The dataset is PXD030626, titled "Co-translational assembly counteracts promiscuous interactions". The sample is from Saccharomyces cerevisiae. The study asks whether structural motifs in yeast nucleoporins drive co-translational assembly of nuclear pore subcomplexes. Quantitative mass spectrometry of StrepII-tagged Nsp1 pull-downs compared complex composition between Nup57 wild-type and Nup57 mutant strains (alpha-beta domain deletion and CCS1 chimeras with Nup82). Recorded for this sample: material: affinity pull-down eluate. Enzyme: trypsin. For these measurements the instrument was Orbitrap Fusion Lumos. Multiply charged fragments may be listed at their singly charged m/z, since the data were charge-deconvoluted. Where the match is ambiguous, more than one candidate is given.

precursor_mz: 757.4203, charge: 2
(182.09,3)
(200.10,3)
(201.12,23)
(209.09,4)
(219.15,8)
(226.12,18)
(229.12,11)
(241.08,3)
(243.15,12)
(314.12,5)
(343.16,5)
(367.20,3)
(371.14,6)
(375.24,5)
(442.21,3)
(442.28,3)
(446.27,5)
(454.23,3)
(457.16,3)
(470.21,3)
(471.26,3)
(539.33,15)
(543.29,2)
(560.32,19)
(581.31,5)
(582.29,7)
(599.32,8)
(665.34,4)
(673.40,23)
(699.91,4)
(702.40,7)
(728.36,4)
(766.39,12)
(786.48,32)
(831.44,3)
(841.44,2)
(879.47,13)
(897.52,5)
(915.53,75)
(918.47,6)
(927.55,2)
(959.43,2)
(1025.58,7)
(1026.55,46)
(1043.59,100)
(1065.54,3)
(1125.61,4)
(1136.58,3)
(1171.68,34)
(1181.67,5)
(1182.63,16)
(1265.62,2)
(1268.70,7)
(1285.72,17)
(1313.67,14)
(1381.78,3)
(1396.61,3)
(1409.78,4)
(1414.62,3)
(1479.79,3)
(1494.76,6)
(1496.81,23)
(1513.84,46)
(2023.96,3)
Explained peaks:
a2	201.12
b2	229.12
NK internal	243.15
b3	343.16
y3	375.24
y4	446.27
b4-17	454.23
b4	471.26
y5-17	543.29
y5	560.32
b5-18	581.31
b5-17	582.29
b5	599.32
y6	673.40
y12(2+)	699.91
b6	728.36
y7	786.48
b7	841.44
y8-18	897.52
y8	915.53
y9-18	1025.58
y9	1043.59
y10	1171.68
y11-17	1268.70
y11	1285.72
y12-17	1381.78
p	1513.84
Proposed peptide: DLNKQELINASIR
Probability correct: 99%
Competing matches: none in contention
Mods: none
Elemental formula: C64H112N20O22
Calculated mass: 1512.8260 Da
Error: +0.0 ppm
Matched intensity: 64%
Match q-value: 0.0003
From protein: Acetyl-CoA carboxylase (ACC1, Q00955)
Location: 1247-1259
Measured neutral mass: 1512.826 Da
Order not fixed by the main ion series: S11-R13